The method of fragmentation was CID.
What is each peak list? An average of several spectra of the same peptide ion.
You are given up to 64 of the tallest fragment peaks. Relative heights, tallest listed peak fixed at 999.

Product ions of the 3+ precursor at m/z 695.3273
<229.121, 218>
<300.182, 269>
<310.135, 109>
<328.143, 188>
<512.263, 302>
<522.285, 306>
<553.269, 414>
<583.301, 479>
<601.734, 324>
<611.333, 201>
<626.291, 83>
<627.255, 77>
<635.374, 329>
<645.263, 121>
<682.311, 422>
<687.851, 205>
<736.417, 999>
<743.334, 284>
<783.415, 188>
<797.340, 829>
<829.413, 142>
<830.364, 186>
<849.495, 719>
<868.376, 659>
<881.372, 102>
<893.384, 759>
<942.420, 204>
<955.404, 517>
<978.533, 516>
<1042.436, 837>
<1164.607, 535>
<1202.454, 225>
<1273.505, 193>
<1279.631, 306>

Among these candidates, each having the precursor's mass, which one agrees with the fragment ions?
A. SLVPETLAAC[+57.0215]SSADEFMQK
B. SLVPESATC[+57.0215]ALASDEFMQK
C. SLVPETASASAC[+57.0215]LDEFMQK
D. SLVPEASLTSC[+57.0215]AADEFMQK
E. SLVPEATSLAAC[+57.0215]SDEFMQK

A - SLVPETLAAC[+57.0215]SSADEFMQK.

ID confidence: 99%
Peak annotations:
300.18 → b3
310.14 → int. PET-H2O
328.14 → int. PET
512.26 → int. PETLA
553.27 → y4
583.30 → int. PETLAA
601.73 → y10++
682.31 → y5
797.34 → y6
868.38 → y7
942.42 → y17++
955.40 → y8
1042.44 → y9
1202.45 → y10
1273.51 → y11